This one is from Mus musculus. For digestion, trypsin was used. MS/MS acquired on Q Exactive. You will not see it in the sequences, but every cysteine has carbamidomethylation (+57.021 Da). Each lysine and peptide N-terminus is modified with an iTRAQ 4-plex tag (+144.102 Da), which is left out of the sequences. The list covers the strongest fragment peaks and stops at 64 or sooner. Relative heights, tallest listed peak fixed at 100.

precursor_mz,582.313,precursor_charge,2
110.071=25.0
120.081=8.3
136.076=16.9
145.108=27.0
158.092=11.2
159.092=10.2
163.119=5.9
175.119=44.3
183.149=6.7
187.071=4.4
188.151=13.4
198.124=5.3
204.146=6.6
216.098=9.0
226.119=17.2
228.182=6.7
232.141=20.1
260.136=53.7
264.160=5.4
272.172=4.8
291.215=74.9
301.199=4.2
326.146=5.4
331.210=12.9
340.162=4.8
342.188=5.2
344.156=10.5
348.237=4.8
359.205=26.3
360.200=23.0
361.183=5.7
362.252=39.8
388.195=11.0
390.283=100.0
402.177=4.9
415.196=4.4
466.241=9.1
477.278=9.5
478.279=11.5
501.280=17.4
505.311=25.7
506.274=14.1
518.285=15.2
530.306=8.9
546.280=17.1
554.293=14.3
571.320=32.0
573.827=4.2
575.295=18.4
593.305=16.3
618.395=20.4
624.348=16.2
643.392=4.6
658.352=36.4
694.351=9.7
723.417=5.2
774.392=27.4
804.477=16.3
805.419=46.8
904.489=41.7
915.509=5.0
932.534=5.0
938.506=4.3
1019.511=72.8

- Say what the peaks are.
  175.12  y1 +R
361.18  y3 +GE
571.32  y5 +PI
658.35  y6 +S
805.42  y7 +F
904.49  y8 +V
260.14  b1 +D
359.21  b2 +V
506.27  b3 +F
593.31  b4 +S
158.09  y1-NH3
344.16  y3-NH3
554.29  y5-NH3
575.30  b4-H2O
232.14  a1
331.21  a2
478.28  a3
120.08  imm(F)
145.11  cleaved tag

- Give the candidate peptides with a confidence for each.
  DVFSPIGER
Estimated confidence: 99%
Lower-ranked matches: none

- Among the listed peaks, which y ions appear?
  y1, y3, y5, y6, y7 and y8.

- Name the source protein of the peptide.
  Puromycin-sensitive aminopeptidase (Npepps, Q11011), residues 682 to 690.